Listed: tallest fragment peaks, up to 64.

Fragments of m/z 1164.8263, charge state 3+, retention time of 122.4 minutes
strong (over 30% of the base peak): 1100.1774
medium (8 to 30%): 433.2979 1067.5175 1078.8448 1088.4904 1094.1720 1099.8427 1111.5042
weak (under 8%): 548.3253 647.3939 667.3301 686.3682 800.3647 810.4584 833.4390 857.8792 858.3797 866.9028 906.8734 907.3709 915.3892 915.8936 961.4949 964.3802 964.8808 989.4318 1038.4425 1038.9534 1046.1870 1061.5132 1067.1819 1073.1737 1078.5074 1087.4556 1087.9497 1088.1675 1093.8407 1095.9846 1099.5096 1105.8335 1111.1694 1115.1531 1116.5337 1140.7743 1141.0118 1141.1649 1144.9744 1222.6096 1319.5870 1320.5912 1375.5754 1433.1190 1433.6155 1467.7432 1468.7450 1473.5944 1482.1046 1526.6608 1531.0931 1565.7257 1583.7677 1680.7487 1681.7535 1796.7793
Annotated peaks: [(433.2979, "y2 +GK[TMT6plex]"), (548.3253, "y3 +D"), (647.3939, "y4 +V"), (810.4584, "y5 +Y"), (1319.5870, "y9"), (1565.7257, "y11 +FV"), (1680.7487, "y12 +D"), (686.3682, "b4"), (833.4390, "b5 +F"), (961.4949, "b6 +Q"), (906.8734, "b12^2"), (964.3802, "b13^2 +D"), (1087.4556, "b15^2 +FV"), (1467.7432, "y11-H3PO4"), (667.3301, "b9-H3PO4^2"), (800.3647, "b11-H3PO4^2"), (857.8792, "b12-H3PO4^2"), (915.3892, "b13-H3PO4^2"), (858.3797, "b12-H3PO4^2 isotope"), (907.3709, "b12^2 isotope"), (915.8936, "b13-H3PO4^2 isotope"), (964.8808, "b13^2 isotope"), (1087.9497, "b15^2 isotope"), (1320.5912, "y9 isotope"), (1468.7450, "y11-H3PO4 isotope"), (1681.7535, "y12 isotope")]
Putative peptide: [TMT6plex]-DNINFQRS[Phospho]M[Oxidation]S[Phospho]VDDFVNNNS[Phospho]YVDGK[TMT6plex]
Conf.: firm, 98%
Not ruled out: none in contention
Calculated monoisotopic mass: 3491.4549 Da
Bond coverage: 10 of 23
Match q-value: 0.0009
From protein: Inner membrane complex protein 1f, putative (PF3D7_1351700, A0A5K1K988)
Measured neutral mass: 3491.457 Da
Order not shown by the fragments: D1-N4, R7-D12, F14-V15, N16-S19, G23-K24

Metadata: Sampled organism(s): Plasmodium falciparum 3D7. Recorded for this sample: strain: 3D7 DiCre PP7-HA:loxP; material: schizonts (saponin-lysed parasite pellet); medium: RPMI 1640 with Albumax II in human erythrocytes; extract: SMOAC phosphopeptide enrichment, basic reversed-phase fractionation; tmt channels: vehicle (DMSO) vs rapamycin-induced PP7 disruption, 5 each; fraction: fraction 4. The enzyme used for digestion was trypsin. Setup: Orbitrap Eclipse, CID.